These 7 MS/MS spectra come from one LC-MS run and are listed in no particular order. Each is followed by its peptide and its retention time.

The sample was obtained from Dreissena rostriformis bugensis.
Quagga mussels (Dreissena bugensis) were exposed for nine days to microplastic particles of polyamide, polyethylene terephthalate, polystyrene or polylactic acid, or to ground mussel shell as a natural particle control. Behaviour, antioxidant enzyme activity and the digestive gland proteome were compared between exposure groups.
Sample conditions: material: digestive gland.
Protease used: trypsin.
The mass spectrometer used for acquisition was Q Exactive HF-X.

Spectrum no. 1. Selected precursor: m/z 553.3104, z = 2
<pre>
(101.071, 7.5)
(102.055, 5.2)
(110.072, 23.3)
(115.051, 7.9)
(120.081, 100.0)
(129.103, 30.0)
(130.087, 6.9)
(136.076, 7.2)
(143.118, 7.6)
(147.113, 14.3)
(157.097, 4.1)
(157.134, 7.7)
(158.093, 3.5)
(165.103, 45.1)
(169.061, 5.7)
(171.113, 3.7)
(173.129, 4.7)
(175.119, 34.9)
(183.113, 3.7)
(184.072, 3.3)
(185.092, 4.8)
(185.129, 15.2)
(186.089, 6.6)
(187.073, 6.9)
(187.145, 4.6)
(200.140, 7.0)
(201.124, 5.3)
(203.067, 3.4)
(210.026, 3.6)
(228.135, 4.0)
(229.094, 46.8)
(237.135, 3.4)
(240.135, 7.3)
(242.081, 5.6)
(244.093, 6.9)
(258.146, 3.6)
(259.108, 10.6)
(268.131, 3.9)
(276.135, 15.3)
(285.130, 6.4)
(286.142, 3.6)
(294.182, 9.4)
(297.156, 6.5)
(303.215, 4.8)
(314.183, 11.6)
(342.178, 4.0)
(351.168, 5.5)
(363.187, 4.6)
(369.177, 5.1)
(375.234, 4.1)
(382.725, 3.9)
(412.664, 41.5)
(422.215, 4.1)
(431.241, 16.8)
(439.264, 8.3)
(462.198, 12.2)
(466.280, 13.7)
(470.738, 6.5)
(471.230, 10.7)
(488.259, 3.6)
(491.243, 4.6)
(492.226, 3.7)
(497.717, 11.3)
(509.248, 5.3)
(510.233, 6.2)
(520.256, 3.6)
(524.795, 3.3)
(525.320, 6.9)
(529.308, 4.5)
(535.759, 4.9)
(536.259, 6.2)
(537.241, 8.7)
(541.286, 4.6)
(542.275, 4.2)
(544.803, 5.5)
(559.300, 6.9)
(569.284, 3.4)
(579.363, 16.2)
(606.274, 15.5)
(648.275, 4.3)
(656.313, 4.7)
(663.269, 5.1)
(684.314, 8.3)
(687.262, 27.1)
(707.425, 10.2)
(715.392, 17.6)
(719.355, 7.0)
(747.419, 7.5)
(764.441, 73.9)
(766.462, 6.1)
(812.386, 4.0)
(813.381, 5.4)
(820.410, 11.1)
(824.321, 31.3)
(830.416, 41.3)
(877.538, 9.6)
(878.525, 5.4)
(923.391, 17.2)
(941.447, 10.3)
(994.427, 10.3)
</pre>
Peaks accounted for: 101.07 = Q immonium, 115.05 = b_2+, 136.08 = Y immonium, 158.09 = y_1-NH3+, 175.12 = y_1+, 229.09 = b_3+, 303.22 = y_2+, 314.18 = a_4+, 342.18 = b_4+, 382.73 = y_6++, 439.26 = y_7++, 466.28 = y_3+, 509.25 = b_6-H2O+, 510.23 = b_6-NH3+, 524.80 = y_9++, 544.80 = prec-NH3++, 579.36 = y_4+, 707.43 = y_5+, 747.42 = y_6-NH3+, 764.44 = y_6+, 877.54 = y_7+
Interpretation: GGNLGQIYKR, probability 99%
RT: 41.9 min

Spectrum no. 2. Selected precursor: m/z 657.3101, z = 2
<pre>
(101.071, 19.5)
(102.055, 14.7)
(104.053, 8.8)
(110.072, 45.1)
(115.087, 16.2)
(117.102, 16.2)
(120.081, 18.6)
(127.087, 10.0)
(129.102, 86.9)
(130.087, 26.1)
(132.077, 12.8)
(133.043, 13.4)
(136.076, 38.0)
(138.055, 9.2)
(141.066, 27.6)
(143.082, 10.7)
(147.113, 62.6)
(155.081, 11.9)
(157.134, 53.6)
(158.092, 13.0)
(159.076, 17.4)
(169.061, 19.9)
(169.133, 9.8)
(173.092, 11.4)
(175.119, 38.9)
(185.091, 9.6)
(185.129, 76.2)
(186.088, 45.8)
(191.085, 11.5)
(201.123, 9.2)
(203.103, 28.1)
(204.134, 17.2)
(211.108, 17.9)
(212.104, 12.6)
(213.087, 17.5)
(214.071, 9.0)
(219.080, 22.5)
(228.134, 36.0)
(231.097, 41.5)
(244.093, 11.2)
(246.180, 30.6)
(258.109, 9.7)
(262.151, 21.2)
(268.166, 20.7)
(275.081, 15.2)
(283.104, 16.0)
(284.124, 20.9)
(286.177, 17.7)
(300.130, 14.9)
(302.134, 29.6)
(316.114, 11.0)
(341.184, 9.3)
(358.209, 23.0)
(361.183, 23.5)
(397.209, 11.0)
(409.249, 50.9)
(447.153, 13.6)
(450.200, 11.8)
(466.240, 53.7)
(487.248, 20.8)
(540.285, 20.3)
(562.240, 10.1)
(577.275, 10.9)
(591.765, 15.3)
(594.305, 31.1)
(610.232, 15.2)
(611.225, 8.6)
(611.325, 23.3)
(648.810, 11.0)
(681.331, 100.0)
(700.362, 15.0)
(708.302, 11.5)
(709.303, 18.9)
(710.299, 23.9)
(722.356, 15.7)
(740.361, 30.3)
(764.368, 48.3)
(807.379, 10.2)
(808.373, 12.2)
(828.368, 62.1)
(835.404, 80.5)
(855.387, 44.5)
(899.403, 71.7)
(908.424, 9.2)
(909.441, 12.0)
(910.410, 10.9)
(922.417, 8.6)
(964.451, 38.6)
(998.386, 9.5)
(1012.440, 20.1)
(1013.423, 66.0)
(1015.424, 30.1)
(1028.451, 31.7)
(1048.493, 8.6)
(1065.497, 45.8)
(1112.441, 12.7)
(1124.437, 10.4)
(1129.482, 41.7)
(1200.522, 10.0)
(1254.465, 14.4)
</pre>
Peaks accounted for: 101.07 = Q immonium, 102.06 = E immonium, 104.05 = M immonium, 120.08 = F immonium, 157.13 = a_2+, 158.09 = y_1-NH3+, 175.12 = y_1+, 185.13 = b_2+, 262.15 = y_2+, 268.17 = b_3-H2O+, 284.12 = internal ATE-H2O, 286.18 = b_3+, 302.13 = internal ATE, 397.21 = b_4-H2O+, 450.20 = y_8++, 466.24 = y_4+, 577.28 = y_5-NH3+, 591.77 = y_11-H2O++, 594.31 = y_5+, 648.81 = prec-NH3++, 681.33 = y_6+, 764.37 = y_7-CH4SO+, 828.37 = y_7+, 835.40 = y_8-CH4SO+, 899.40 = y_8+, 964.45 = y_9-CH4SO+, 1028.45 = y_9+, 1065.50 = y_10-CH4SO+, 1129.48 = y_10+, 1200.52 = y_11+
Interpretation: LATEAM[Oxidation]SQGFSR, probability 99%
RT: 48.7 min

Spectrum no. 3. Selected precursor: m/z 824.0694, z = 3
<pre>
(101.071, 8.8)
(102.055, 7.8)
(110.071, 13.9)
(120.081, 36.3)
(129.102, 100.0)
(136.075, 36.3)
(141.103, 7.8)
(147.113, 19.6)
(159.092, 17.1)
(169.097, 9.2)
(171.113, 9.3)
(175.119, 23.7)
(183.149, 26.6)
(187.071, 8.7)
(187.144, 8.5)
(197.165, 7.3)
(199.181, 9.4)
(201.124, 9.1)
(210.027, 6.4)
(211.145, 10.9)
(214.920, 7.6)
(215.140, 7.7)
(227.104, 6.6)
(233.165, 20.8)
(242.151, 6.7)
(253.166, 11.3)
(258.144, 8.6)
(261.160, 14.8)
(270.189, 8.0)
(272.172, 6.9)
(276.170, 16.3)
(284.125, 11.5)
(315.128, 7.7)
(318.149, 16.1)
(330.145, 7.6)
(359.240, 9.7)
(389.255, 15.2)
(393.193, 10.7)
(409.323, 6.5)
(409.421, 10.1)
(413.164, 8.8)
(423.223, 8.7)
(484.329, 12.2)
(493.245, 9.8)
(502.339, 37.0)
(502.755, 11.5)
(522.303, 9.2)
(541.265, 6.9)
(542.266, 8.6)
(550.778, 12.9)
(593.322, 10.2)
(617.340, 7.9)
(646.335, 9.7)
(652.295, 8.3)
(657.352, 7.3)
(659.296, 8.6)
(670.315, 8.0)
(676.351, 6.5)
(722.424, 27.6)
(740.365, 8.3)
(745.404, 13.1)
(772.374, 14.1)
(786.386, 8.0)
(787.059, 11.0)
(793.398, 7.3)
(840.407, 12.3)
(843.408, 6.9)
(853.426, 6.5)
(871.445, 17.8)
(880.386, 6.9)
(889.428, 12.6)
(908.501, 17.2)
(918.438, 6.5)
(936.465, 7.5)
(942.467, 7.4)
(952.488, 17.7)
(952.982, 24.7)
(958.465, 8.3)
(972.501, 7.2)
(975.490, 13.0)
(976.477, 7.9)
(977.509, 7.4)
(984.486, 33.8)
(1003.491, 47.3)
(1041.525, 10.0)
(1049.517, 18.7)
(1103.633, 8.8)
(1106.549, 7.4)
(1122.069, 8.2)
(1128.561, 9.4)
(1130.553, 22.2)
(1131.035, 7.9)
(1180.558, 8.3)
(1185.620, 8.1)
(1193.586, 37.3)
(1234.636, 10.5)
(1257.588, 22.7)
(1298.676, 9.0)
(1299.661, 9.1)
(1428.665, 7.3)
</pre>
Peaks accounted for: 101.07 = Q immonium, 136.08 = Y immonium, 159.09 = W immonium, 175.12 = y_1+, 253.17 = b_2-NH3+, 270.19 = b_2+, 359.24 = y_3+, 393.19 = b_7-NH3++, 493.25 = b_9-H2O++, 522.30 = y_4+, 542.27 = b_10-NH3++, 550.78 = b_10++, 617.34 = b_5+, 722.42 = y_6+, 745.40 = b_6+, 786.39 = y_20+++, 871.45 = b_8-H2O+, 908.50 = y_7+, 918.44 = b_16++, 1003.49 = b_9+, 1193.59 = y_10-CH4SO+, 1257.59 = y_10+
Interpretation: LRPSYQGSNPISDM[Oxidation]WSLYALR, probability 90%
RT: 115.0 min

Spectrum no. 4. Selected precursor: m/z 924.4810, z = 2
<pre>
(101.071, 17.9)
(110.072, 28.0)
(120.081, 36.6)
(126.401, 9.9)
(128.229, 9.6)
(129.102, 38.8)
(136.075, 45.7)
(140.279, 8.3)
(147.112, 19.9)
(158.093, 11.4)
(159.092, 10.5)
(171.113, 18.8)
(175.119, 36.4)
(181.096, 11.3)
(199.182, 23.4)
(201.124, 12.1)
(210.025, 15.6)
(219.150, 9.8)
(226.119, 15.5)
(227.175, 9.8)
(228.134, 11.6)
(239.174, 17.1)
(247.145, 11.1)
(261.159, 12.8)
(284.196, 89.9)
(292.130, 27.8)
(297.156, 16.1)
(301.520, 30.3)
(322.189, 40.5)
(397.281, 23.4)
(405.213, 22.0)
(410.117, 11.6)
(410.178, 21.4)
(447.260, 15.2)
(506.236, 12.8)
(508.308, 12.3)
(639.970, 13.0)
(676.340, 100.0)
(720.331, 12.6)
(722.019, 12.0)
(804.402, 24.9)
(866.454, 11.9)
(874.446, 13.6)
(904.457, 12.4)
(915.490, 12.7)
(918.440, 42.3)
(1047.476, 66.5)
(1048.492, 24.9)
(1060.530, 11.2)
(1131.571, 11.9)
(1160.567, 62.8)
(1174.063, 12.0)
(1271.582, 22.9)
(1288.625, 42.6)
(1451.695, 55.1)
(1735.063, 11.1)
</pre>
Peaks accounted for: 101.07 = Q immonium, 120.08 = F immonium, 136.08 = Y immonium, 158.09 = y_1-NH3+, 171.11 = b_2+, 175.12 = y_1+, 199.18 = internal LI-CO, 226.12 = internal QP, 227.18 = internal LI, 284.20 = b_3+, 292.13 = internal YQ, 322.19 = y_2+, 397.28 = b_4+, 405.21 = internal IYQ, 676.34 = y_5+, 804.40 = y_6+, 915.49 = prec-H2O++, 918.44 = y_7+, 1047.48 = y_8+, 1160.57 = y_9+, 1288.63 = y_10+, 1451.70 = y_11+
Interpretation: GLIIYQLENQPQEFR, probability 99%
RT: 118.9 min

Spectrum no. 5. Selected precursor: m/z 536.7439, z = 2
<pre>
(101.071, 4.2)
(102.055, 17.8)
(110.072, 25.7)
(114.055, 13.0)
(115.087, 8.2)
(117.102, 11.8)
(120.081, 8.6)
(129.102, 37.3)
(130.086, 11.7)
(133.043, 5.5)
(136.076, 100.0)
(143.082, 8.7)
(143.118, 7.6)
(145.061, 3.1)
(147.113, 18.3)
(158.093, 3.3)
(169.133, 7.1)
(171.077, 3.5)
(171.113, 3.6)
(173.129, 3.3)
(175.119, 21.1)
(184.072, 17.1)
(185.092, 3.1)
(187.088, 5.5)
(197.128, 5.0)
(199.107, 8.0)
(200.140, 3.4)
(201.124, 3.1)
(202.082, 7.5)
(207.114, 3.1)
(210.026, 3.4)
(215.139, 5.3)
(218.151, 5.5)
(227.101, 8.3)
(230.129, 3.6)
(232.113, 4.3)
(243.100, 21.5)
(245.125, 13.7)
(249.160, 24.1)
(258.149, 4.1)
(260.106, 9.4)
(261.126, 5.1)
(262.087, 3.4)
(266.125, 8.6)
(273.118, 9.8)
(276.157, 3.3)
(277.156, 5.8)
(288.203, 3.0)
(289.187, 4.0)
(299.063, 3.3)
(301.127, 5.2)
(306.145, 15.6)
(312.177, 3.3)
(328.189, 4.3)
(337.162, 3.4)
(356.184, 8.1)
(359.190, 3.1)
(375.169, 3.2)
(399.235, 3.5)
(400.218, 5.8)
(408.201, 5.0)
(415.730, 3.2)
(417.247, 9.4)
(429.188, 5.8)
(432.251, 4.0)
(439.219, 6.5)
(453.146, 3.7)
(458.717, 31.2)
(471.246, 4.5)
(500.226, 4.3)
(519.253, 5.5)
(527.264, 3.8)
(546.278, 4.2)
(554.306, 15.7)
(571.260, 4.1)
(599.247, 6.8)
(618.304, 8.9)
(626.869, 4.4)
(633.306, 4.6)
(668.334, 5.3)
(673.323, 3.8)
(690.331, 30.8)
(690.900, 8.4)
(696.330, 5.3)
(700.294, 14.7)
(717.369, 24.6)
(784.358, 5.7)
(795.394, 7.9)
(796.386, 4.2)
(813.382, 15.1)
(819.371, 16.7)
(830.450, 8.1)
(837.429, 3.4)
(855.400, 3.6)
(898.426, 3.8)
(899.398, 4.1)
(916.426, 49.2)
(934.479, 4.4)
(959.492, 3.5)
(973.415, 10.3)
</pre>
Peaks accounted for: 102.06 = E immonium, 129.10 = y_1-H2O+, 130.09 = y_1-NH3+, 133.04 = C(cam) immonium, 136.08 = Y immonium, 147.11 = y_1+, 232.11 = a_2+, 258.15 = y_2-H2O+, 260.11 = b_2+, 276.16 = y_2+, 375.17 = internal C[Carbamidomethyl]LT, 439.22 = y_3+, 453.15 = internal C[Carbamidomethyl]YE, 599.25 = y_4+, 700.29 = y_5+, 813.38 = y_6+, 973.42 = y_7+
Interpretation: VC[Carbamidomethyl]LTC[Carbamidomethyl]YEK, probability 99%
RT: 57.7 min

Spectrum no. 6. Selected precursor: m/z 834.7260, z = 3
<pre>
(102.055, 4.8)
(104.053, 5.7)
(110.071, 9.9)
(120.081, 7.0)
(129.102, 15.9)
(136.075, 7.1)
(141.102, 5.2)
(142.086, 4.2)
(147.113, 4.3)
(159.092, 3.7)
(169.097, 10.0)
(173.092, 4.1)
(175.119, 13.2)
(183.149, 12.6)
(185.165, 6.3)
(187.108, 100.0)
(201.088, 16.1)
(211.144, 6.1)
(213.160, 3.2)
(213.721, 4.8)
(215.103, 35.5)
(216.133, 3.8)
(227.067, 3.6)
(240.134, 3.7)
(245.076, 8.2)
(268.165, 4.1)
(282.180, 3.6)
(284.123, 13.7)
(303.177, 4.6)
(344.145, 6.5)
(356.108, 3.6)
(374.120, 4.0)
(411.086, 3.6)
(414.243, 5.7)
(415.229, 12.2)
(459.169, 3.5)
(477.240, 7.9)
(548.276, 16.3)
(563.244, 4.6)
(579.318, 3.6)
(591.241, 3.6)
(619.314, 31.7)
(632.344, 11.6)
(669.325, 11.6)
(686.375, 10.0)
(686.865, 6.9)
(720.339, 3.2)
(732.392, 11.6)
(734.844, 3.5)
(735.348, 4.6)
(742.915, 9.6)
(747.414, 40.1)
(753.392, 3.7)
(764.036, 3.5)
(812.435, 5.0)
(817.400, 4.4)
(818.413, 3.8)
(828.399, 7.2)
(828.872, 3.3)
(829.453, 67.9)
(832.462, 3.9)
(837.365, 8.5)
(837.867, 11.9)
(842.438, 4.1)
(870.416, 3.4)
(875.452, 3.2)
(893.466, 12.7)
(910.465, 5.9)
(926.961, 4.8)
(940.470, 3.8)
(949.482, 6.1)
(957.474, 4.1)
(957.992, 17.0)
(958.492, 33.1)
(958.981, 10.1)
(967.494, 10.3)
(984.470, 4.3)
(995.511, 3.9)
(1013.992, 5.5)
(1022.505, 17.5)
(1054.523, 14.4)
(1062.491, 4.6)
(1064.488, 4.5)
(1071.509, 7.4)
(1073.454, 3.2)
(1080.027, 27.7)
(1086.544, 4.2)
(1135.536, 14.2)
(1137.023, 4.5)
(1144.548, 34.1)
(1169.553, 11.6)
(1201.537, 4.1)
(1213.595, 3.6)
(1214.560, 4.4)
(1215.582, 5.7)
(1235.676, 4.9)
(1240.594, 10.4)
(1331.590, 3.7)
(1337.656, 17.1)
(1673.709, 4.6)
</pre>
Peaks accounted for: 102.06 = E immonium, 159.09 = W immonium, 175.12 = y_1+, 183.15 = internal PI-CO, 187.11 = a_2+, 211.14 = internal PI, 215.10 = b_2+, 227.07 = internal ED-H2O, 245.08 = internal ED, 282.18 = internal PIA, 344.15 = b_3+, 356.11 = internal EDE-H2O, 374.12 = internal EDE, 414.24 = internal REK, 415.23 = y_8++, 459.17 = b_4+, 477.24 = y_4+, 548.28 = y_5+, 619.31 = y_6+, 686.38 = y_12++, 732.39 = y_7+, 742.92 = y_13++, 812.44 = y_8-NH3+, 829.45 = y_8+, 837.37 = b_13++, 837.87 = b_13++ 13C, 893.47 = y_15++, 940.47 = y_9-H2O+, 949.48 = y_16-NH3++, 957.99 = y_16++, 958.49 = y_9+, 1013.99 = y_17-NH3++, 1022.51 = y_17++, 1071.51 = y_18-NH3++, 1080.03 = y_18++, 1135.54 = y_19-H2O++, 1144.55 = y_19++, 1673.71 = b_13+
Interpretation: DVEDEEDWIREKEPIAASTNR, probability 99%
RT: 88.0 min

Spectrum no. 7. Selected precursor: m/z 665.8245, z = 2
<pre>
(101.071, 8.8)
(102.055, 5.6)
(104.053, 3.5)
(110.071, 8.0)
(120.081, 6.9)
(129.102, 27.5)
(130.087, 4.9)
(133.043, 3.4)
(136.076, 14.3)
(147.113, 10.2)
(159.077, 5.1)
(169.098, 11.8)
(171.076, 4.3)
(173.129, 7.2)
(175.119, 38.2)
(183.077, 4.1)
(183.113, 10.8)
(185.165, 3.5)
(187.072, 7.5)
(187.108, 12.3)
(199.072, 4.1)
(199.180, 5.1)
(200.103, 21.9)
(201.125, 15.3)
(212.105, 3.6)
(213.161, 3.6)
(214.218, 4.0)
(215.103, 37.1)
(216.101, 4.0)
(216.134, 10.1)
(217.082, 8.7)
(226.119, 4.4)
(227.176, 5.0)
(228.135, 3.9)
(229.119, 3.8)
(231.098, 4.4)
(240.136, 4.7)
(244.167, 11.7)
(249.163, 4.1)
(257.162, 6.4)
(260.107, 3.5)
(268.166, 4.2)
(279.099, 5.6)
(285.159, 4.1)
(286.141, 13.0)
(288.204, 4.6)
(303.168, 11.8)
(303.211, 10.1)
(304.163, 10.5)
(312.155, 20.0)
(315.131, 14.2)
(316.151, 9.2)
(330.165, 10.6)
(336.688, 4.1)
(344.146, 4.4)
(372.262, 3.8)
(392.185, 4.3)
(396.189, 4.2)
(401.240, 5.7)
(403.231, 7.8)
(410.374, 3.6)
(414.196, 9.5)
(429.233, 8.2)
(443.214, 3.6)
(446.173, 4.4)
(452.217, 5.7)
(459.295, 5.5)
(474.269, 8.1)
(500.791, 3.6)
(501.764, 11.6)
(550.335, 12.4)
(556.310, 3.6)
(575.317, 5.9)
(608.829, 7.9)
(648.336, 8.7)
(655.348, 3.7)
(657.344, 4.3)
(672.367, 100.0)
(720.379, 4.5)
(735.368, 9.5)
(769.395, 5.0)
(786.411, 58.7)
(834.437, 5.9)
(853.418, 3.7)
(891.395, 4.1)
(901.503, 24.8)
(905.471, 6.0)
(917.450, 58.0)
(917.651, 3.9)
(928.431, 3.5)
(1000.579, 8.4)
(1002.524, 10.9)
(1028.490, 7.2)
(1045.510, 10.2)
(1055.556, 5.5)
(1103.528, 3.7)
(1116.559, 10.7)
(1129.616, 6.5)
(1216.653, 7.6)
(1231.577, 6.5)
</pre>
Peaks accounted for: 101.07 = Q immonium, 102.06 = E immonium, 104.05 = M immonium, 159.08 = internal DA-CO, 175.12 = y_1+, 187.07 = internal DA, 187.11 = a_2+, 200.10 = internal AQ, 201.13 = internal VE-CO, 212.11 = internal NP, 215.10 = b_2+, 229.12 = internal VE, 260.11 = internal QM, 286.14 = b_3+, 304.16 = y_2+, 315.13 = internal DAQ, 336.69 = y_6++, 396.19 = b_4-H2O+, 403.23 = y_3+, 414.20 = b_4+, 446.17 = internal DAQM, 474.27 = y_4+, 575.32 = y_5+, 655.35 = y_6-NH3+, 672.37 = y_6+, 769.40 = y_7-NH3+, 786.41 = y_7+, 917.45 = y_8+, 928.43 = b_9+, 1028.49 = y_9-NH3+, 1045.51 = y_9+, 1116.56 = y_10+, 1231.58 = y_11+
Interpretation: VDAQMNPTAVER, probability 99%
RT: 59.1 min